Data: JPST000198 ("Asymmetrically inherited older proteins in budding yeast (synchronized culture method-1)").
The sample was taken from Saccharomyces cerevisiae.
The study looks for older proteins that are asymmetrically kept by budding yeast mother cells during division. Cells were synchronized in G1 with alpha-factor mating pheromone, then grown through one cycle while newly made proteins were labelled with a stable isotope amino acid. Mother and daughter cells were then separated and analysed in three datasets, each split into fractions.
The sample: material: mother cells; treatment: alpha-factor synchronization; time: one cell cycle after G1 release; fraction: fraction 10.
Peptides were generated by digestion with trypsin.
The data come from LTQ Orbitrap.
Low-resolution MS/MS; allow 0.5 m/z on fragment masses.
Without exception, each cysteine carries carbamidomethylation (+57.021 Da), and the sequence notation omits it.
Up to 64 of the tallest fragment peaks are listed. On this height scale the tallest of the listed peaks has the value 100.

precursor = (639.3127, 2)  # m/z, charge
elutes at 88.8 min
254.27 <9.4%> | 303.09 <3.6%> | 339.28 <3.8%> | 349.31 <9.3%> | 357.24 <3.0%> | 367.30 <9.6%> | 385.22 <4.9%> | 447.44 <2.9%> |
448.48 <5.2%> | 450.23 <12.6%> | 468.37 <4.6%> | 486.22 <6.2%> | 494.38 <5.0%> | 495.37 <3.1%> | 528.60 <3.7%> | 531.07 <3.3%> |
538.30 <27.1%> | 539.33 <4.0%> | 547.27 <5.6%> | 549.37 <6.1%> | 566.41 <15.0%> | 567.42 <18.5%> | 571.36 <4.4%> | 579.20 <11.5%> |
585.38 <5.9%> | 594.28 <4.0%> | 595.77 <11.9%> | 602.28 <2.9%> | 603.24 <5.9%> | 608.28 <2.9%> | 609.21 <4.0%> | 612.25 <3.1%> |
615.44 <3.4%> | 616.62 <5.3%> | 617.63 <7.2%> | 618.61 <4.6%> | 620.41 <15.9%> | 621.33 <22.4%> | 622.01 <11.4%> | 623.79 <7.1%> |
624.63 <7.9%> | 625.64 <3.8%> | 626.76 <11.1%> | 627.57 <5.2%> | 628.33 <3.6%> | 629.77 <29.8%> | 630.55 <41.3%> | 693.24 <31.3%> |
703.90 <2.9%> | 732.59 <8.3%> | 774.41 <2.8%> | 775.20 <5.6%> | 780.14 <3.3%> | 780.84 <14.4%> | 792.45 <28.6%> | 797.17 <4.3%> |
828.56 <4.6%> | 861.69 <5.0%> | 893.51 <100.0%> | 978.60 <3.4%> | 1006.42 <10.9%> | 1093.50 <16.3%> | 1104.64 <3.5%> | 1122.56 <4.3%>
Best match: SPSITVNEFFH (firm, 99%)
Modifications: none
Precursor mass error: +1.6 ppm
Explained intensity: 55%
Protein: Regulator of calcineurin 2 (RCN2, Q12044)
Location: 255-265
Species: Saccharomyces cerevisiae
Precursor neutral mass: 1276.611 Da
Identified fragments: 303.09 is y2, 357.24 is a4, 367.30 is b4-H2O, 385.22 is b4, 450.23 is y3, 486.22 is b5, 538.30 is y9-H2O++, 547.27 is y9++, 567.42 is b6-H2O, 579.20 is y4, 585.38 is b6, 595.77 is y10++, 630.55 is prec-H2O++, 693.24 is y5, 774.41 is y6-H2O, 792.45 is y6, 893.51 is y7, 1006.42 is y8, 1093.50 is y9, 1122.56 is b10